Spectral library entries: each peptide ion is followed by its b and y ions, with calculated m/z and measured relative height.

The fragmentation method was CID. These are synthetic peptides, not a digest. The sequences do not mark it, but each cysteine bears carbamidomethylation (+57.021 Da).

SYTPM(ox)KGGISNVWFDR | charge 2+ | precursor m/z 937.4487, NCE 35
437.2143 : 5% (y3)
623.2936 : 16% (y4)
639.8331 : 9% (y11^2)
713.3508 : 5% (y12^2)
722.3621 : 5% (y5)
761.8772 : 100% (y13^2)
781.3549 : 5% (b7)
812.4011 : 30% (y14^2)
836.4050 : 7% (y6)
838.3763 : 2% (b8)
893.9327 : 5% (y15^2)
923.4370 : 19% (y7)
1036.5210 : 5% (y8)
1093.5425 : 12% (y9)
1150.5640 : 53% (y10)
1251.6038 : 5% (b12)
1278.6589 : 14% (y11)
1437.6831 : 2% (b13)
1522.7471 : 9% (y13)
1699.7784 : 12% (b15)

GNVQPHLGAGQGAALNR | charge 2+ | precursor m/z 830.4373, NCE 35
271.1401 : 6% (b3)
289.1619 : 2% (y2)
399.1987 : 3% (b4)
402.2459 : 3% (y3)
473.2831 : 6% (y4)
544.3202 : 2% (y5)
582.8152 : 12% (y12^2)
601.3416 : 13% (y6)
629.8180 : 1% (b14^2)
631.3416 : 99% (y13^2)
633.3104 : 10% (b6)
686.3600 : 24% (b15^2)
695.3709 : 5% (y14^2)
729.4002 : 13% (y7)
743.3815 : 3% (b16^2)
744.9052 : 13% (y15^2)
746.3944 : 38% (b7)
786.4217 : 26% (y8)
801.9266 : 3% (y16^2)
803.4158 : 8% (b8)
857.4588 : 15% (y9)
874.4530 : 12% (b9)
914.4802 : 91% (y10)
931.4744 : 3% (b10)
1027.5643 : 39% (y11)
1059.5330 : 7% (b11)
1116.5544 : 2% (b12)
1164.6232 : 11% (y12)
1187.5916 : 6% (b13)
1258.6287 : 6% (b14)
1261.6760 : 100% (y13)
1371.7128 : 4% (b15)
1389.7346 : 3% (y14)
1485.7557 : 4% (b16)

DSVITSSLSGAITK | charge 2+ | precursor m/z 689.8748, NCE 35
248.1605 : 17% (y2)
302.1347 : 23% (b3)
361.2445 : 27% (y3)
415.2187 : 31% (b4)
432.2816 : 13% (y4)
482.7691 : 6% (y10^2)
489.3031 : 63% (y5)
516.2664 : 16% (b5)
539.3112 : 7% (y11^2)
576.3351 : 71% (y6)
588.8453 : 6% (y12^2)
603.2985 : 15% (b6)
632.3614 : 25% (y13^2)
776.4512 : 28% (y8)
803.4146 : 23% (b8)
863.4833 : 45% (y9)
890.4465 : 35% (b9)
947.4680 : 7% (b10)
964.5309 : 100% (y10)
1018.5051 : 27% (b11)
1077.6150 : 42% (y11)
1131.5892 : 33% (b12)
1176.6835 : 4% (y12)
1232.6368 : 17% (b13)